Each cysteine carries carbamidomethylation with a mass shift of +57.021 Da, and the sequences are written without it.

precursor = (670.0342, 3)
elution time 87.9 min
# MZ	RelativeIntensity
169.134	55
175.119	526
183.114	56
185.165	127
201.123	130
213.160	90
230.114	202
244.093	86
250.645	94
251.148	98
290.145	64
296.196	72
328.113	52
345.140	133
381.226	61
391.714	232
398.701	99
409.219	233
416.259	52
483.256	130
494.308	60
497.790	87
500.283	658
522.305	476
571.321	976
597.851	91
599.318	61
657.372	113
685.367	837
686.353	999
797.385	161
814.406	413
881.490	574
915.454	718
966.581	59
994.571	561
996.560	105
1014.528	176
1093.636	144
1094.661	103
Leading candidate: SALHLYPVLVTQDAPLDR
Probability: 0.98
Monoisotopic mass: 2007.0789 Da | Explained intensity: 95% | Bond coverage: 13 of 17 | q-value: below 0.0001 | Taxon: Paracoccus denitrificans
Peak annotations: 175.119 -> y1; 183.114 -> internal VT-H2O; 185.165 -> internal VL-CO; 201.123 -> internal VT; 213.160 -> internal VL; 230.114 -> internal TQ; 244.093 -> internal QD; 250.645 -> y4^2+; 251.148 -> internal LH; 290.145 -> y2; 345.140 -> internal TQD; 381.226 -> a4; 391.714 -> b7^2+; 398.701 -> y7-H2O^2+; 409.219 -> b4; 483.256 -> y4-NH3; 494.308 -> a5; 497.790 -> b9^2+; 500.283 -> y4; 522.305 -> b5; 571.321 -> y5; 597.851 -> b11^2+; 657.372 -> a6; 685.367 -> b6; 686.353 -> y6; 797.385 -> y7-NH3; 814.406 -> y7; 881.490 -> b8; 915.454 -> y8; 966.581 -> a9; 994.571 -> b9; 1014.528 -> y9; 1093.636 -> b10

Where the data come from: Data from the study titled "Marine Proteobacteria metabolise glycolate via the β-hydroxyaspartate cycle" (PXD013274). organism=Paracoccus denitrificans PD1222. Recorded for this sample: strain: PD1222; material: cells; time: mid-exponential phase; extract: SDS lysate, tryptic peptides (SP3). Protease: trypsin. Mass spectrometer: Q Exactive.